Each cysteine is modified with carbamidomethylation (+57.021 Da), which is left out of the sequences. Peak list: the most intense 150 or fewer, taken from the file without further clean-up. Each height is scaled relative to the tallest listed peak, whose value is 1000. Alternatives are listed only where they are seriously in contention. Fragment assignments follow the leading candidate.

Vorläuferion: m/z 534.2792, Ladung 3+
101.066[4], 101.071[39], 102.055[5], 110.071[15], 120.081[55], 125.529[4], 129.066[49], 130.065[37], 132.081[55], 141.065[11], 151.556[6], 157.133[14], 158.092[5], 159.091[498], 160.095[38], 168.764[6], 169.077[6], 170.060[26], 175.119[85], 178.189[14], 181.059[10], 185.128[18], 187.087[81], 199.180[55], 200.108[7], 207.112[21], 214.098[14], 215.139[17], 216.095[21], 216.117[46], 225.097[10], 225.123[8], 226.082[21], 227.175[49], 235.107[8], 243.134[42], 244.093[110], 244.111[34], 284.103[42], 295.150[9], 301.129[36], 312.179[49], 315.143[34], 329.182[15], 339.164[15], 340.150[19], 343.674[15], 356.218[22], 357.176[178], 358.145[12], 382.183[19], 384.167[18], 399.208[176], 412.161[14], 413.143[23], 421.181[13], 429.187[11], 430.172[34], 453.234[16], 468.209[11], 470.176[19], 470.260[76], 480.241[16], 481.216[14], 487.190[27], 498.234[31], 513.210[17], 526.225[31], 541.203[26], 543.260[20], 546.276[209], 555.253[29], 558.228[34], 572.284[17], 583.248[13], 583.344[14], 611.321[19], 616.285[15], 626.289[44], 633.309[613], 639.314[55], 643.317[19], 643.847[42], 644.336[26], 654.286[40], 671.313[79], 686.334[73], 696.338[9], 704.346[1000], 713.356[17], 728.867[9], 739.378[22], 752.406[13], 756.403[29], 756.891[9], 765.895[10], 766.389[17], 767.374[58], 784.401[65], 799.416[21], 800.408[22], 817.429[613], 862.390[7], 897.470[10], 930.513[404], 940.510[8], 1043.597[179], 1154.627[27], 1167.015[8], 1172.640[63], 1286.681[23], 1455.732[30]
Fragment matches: y1 +R 175.119; y2 +H 312.179; y3 +S 399.208; y3^2 200.108; y4 +F 546.276; y5 +S 633.309; y6 +A 704.346; y7 +I 817.429; y8 +L 930.513; y9 +L 1043.597; y10 +E 1172.640; y11 +N 1286.681; y11^2 643.847; b2 +AG 129.066; b3 +W 315.143; b4 +N 429.187; b5 +E 558.228; b6 +L 671.313; b7 +L 784.401; y1-NH3 158.092; y2-NH3 295.150; y3-NH3 382.183; y5-NH3 616.285; y6-H2O 686.334; y6-H2O^2 343.674; y7-H2O 799.416; y7-NH3 800.408; y10-H2O 1154.627; y12-NH3 1455.732; b4-NH3 412.161; b5-NH3 541.203; b6-NH3 654.286; b7-H2O 766.389; b7-NH3 767.374; a2 101.071; a6 643.317; a7 756.403; int(IA-CO) 157.133; int(IA) 185.128; int(LL-CO) 199.180; int(SF-CO) 207.112; int(EL-CO) 215.139; int(SH) 225.097; int(EL-H2O) 225.123; int(NE-H2O) 226.082; int(LL) 227.175; int(SF) 235.107; int(EL) 243.134; int(NE) 244.093; int(WN) 301.129; int(NEL-H2O) 339.164; int(ELL) 356.218; int(NEL) 357.176; int(WNE) 430.172; int(NELL) 470.260; int(GWNE) 487.190; immonium E 102.055; immonium H 110.071; immonium F 120.081; immonium W 159.091; immonium W isotope 160.095
Candidate: AGWNELLIASFSHR
How sure: firm, 99%
Modified residues: none
Monoisotopic mass: 1599.8158 Da
Error: -0.0 ppm
Cleavages seen: 12 of 13
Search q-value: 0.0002
Precursor neutral mass: 1599.816 Da

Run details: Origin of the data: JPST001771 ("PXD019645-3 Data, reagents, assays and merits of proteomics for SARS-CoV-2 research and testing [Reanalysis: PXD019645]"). Digestion: trypsin. MS used: Orbitrap Fusion Lumos.